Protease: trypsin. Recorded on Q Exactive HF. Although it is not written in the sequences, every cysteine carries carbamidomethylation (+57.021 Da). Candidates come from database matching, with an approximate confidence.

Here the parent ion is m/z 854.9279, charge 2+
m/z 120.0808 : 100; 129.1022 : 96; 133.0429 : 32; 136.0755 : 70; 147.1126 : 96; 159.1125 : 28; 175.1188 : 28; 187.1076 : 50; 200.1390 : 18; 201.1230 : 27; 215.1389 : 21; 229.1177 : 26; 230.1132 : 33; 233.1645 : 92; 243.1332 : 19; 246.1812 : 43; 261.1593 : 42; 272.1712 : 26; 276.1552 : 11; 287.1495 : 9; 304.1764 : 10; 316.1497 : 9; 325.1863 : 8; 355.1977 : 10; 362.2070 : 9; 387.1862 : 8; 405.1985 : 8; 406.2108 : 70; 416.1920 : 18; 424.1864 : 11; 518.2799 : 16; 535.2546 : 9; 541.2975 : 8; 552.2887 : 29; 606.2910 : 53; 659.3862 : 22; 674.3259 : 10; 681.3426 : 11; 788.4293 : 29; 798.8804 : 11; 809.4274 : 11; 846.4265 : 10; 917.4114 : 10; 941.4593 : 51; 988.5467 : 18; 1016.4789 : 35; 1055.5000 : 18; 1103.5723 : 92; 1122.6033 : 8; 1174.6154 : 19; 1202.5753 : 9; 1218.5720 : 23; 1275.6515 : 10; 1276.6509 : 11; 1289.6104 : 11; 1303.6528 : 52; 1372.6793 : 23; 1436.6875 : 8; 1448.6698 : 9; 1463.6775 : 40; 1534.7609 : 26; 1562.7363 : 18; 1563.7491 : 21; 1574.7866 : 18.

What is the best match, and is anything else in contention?
FRELLESLDAECVK
Assignment confidence: 0.90

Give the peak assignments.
{"120.0808": "F immonium", "129.1022": "y1-H2O", "133.0429": "C(cam) immonium", "147.1126": "y1", "201.1230": "int(SL)", "215.1389": "int(EL-CO)", "229.1177": "int(LD)", "243.1332": "int(EL)", "246.1812": "y2", "287.1495": "b2-NH3", "304.1764": "b2", "316.1497": "int(SLD)", "387.1862": "int(SLDA)", "406.2108": "y3", "416.1920": "b3-NH3", "535.2546": "y4", "552.2887": "b9++", "606.2910": "y5", "659.3862": "b5", "788.4293": "b6", "988.5467": "b8", "1103.5723": "b9", "1174.6154": "b10", "1275.6515": "a11", "1276.6509": "y11", "1303.6528": "b11", "1463.6775": "b12"}

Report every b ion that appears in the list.
b2, b5, b6, b8, b9, b10, b11 and b12.

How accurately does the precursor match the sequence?
Since the calculated m/z is 854.9324, the error works out to -5.2 ppm.

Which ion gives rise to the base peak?
m/z 120.0808 represents F immonium, namely the immonium ion of phenylalanine.